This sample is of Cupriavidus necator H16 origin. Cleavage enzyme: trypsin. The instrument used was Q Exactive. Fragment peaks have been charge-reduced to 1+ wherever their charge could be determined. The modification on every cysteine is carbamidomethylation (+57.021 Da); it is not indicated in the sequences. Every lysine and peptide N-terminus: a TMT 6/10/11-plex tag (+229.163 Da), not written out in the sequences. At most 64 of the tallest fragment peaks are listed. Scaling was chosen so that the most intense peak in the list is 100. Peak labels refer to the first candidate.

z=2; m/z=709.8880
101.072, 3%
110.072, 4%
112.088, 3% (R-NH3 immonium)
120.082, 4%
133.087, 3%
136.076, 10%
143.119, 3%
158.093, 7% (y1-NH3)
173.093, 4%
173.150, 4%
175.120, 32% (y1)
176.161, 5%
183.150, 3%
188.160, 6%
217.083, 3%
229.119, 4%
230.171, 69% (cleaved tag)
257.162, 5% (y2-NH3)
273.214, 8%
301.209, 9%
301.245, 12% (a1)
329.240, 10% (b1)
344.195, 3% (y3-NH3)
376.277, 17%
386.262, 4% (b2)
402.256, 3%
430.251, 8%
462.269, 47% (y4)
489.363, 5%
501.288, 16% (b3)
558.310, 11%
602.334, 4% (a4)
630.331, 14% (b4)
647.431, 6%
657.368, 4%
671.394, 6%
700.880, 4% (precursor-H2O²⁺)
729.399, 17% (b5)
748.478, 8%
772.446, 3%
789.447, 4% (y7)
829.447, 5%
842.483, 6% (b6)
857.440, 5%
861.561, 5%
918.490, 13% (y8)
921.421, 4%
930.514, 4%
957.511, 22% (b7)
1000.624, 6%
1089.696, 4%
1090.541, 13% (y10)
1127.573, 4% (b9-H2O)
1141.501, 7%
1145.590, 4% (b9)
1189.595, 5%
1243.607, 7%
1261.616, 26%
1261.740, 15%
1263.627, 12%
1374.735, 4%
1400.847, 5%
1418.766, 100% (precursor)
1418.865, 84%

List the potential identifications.
VGDEVLDTSVR (0.99)

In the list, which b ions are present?
b1, b2, b3, b4, b5, b6, b7 and b9.

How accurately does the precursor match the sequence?
The m/z calculates to 709.8881, so the error is -0.1 ppm.

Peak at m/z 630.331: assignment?
m/z 630.331 corresponds to b4, i.e. the first 4 residues (VGDE), charge 1+.

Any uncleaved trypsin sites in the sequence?
There are none.